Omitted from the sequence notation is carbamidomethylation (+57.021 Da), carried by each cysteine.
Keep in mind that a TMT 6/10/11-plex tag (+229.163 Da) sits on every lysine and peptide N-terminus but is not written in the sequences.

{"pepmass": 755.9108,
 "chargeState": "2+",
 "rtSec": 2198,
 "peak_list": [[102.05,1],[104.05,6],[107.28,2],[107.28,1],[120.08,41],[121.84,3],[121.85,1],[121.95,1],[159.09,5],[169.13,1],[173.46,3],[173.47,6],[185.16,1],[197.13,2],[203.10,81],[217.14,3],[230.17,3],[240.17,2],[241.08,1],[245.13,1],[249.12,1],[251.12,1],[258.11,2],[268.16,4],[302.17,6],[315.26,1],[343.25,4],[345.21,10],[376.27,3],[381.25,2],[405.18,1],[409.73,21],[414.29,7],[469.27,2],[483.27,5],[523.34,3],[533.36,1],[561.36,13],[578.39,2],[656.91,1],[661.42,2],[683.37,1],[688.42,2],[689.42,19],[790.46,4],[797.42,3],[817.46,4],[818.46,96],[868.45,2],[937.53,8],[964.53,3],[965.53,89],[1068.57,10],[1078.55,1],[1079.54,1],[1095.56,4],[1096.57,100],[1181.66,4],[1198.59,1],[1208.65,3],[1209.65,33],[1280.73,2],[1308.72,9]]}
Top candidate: LAFQEFMIVPS (prob. 99%)
Molecular formula: C69[13C]4H112N13[15N]O18S | Theoretical neutral mass: 1509.8104 Da | Mass error: -2.2 ppm | Intensity explained: 84% | Bonds covered: 9 of 10 | Taxon: Chaetomium thermophilum | Specificity: one end was not made by the enzyme
Interpreted peaks: 102.05 (Imm-E), 104.05 (Imm-M), 120.08 (Imm-F), 169.13 (int(VP-28)), 197.13 (int(VP)), 203.10 (y2), 217.14 (int(MI-28)), 230.17 (tag ion), 245.13 (int(MI)), 258.11 (int(QE)), 302.17 (y3), 315.26 (a1), 343.25 (b1), 405.18 (int(FQE)), 414.29 (b2), 533.36 (a3), 561.36 (b3), 661.42 (a4), 689.42 (b4), 790.46 (a5), 818.46 (b5), 937.53 (a6), 965.53 (b6), 1068.57 (a7), 1078.55 (b7-18), 1079.54 (b7-17), 1096.57 (b7), 1181.66 (a8), 1209.65 (b8), 1280.73 (a9), 1308.72 (b9)

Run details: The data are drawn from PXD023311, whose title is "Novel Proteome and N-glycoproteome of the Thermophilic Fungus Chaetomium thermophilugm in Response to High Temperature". The sample comes from Thermochaetoides thermophila. Sample conditions: strain: CGMCC 3.17990; material: mycelium; medium: CCM medium; time: 3 days growth; temperature: 30, 50 and 55 °C mixed in one TMT set; fraction: 15. Digest: trypsin. The mass spectrometer used was Q Exactive Plus, with HCD as the fragmentation method.